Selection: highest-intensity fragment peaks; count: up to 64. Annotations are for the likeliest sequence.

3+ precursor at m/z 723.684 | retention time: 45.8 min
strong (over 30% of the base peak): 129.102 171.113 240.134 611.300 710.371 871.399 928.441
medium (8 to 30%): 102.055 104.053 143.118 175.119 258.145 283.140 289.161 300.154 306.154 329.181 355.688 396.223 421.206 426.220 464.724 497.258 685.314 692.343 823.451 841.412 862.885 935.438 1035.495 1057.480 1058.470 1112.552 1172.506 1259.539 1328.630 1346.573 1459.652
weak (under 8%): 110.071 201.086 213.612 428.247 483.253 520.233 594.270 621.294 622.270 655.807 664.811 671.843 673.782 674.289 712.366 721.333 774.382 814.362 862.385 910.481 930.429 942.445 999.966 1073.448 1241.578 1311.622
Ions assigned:
mz,ion
175.119,y1 +R
289.161,y2 +N
426.220,y3 +H
213.612,y3++
497.258,y4 +A
611.300,y5 +N
306.154,y5++
841.412,y7 +MV
421.206,y7++
928.441,y8 +S
464.724,y8++
1057.480,y9 +E
1172.506,y10 +D
1259.539,y11 +S
1346.573,y12 +S
673.782,y12++
871.399,y16++
935.438,y17++ +K
999.966,y18++ +E
1035.495,y19++ +A
171.113,b2 +VA
300.154,b3 +E
428.247,b4 +K
710.371,b7 +PGQ
355.688,b7++
823.451,b8 +L
1112.552,b11 +SSD
1241.578,b12 +E
621.294,b12++
1328.630,b13 +S
664.811,b13++
1459.652,b14 +M
594.270,y5-NH3
520.233,y9-H2O++
814.362,y15-NH3++
862.385,y16-H2O++
862.885,y16-NH3++
1311.622,b13-NH3
655.807,b13-H2O++
721.333,b14-H2O++
143.118,a2
201.086,internal-AE
240.134,internal-EK-H2O
258.145,internal-EK
283.140,internal-PGQ
329.181,internal-AEK
396.223,internal-PGQL
483.253,internal-PGQLS
102.055,imm E
104.053,imm M
110.071,imm H
674.289,y12++ isotope
Leading candidate: VAEKPGQLSSDESMVNAHNR, 99%
Mods: none
Chemical formula: C88H145N29O33S
Share of listed intensity explained: 84%
Cleavages seen: 17 of 19
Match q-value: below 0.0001
Residues whose order the peaks leave open: P5-Q7

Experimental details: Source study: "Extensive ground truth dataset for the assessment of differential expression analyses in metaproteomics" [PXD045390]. The digesting enzyme was trypsin. Instrument: Orbitrap Exploris 480 (fragmentation by HCD).